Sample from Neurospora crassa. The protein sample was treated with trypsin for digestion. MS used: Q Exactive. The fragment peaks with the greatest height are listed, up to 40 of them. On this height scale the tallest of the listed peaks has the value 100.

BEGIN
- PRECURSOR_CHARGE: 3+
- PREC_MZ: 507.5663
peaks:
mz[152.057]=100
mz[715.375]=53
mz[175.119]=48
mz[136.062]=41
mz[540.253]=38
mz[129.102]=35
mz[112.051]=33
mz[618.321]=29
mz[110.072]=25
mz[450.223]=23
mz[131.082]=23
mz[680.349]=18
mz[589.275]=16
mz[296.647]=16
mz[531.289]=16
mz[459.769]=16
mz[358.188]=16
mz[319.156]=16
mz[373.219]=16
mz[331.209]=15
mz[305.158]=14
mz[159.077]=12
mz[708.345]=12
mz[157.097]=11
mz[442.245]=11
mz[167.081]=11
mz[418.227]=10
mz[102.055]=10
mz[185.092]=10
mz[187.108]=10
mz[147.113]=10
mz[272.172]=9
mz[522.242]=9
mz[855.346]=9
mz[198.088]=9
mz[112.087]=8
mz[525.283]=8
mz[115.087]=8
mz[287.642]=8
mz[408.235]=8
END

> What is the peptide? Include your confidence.
ERGQS(+79.97)PAPSAEGVR
Conf.: secure

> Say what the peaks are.
* 102.055 = a1
* 112.087 = immonium R-NH3
* 175.119 = y1
* 319.156 = b6-H3PO4²⁺
* 331.209 = y3
* 358.188 = y7²⁺
* 442.245 = y4-H2O
* 531.289 = y5
* 540.253 = b5-H3PO4
* 618.321 = y6
* 708.345 = b7-H3PO4
* 715.375 = y7

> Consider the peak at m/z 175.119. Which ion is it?
The m/z 175.119 peak is y1, meaning the last residue (R), charge 1+.

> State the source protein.
Zn(2)-C6 fungal-type domain-containing protein (NCU08848, Q1K736), residues 652 to 665.

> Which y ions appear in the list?
y1, y3, y5, y6 and y7.

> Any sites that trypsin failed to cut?
Uncut after R2; total 1.